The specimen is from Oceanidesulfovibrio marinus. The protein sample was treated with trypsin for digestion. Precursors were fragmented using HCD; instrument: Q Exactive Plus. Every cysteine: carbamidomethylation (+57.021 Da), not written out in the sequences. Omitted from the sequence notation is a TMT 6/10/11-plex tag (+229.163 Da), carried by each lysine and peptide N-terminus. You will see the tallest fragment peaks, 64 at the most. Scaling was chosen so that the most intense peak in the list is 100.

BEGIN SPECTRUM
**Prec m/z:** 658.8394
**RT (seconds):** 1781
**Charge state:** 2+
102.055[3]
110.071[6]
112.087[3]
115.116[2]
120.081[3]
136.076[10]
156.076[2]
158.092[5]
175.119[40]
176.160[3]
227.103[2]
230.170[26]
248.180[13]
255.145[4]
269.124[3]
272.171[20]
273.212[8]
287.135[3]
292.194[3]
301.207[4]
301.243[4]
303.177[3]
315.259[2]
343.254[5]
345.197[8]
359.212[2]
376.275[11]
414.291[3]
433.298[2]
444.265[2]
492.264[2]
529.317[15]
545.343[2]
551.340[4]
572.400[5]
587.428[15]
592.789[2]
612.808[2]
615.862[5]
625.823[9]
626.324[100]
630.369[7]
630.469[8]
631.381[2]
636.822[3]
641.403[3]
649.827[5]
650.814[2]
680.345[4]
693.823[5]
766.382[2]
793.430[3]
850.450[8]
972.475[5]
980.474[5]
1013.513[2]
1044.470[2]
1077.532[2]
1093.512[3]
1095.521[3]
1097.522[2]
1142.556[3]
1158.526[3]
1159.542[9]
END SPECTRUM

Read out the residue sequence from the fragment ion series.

Precursor (2+) at m/z 658.8394: neutral mass 1315.664 Da.

b ladder (N-terminus first), start = proton (1.007):
b1 345.197: +344.190 = D with the terminal +229.16
b2 492.264: +147.067 = F
b4 680.345: +188.081 = tentatively G + M, or S + T, order unknown
b5 793.430: +113.085 = L/I
b6 850.450: +57.020 = G
b7 1013.513: +163.063 = Y
b8 1142.556: +129.043 = E
End of the b ladder to MH+ - H2O: 156.10 = R

These singly charged ions give only part of the sequence: DF<188.081>LGYER. L stands for leucine or isoleucine, which have the same mass.

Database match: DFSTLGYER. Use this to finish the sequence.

ST accounts for the 188.081 gap (calc. 188.080).
The peptide's calculated mass is 1315.661 Da.

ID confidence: almost certain
Fragment assignments: y1 (175.12) | y8 (972.48) | b1 (345.20) | b2 (492.26) | b4 (680.35) | b5 (793.43) | b6 (850.45) | b7 (1013.51) | b8 (1142.56) | y1-17 (158.09) | y2-17 (287.14) | precursor-18^2+ (649.83) | imm(E) (102.06) | imm(R-17) (112.09) | imm(F) (120.08) | imm(Y) (136.08) | cleaved tag (230.17)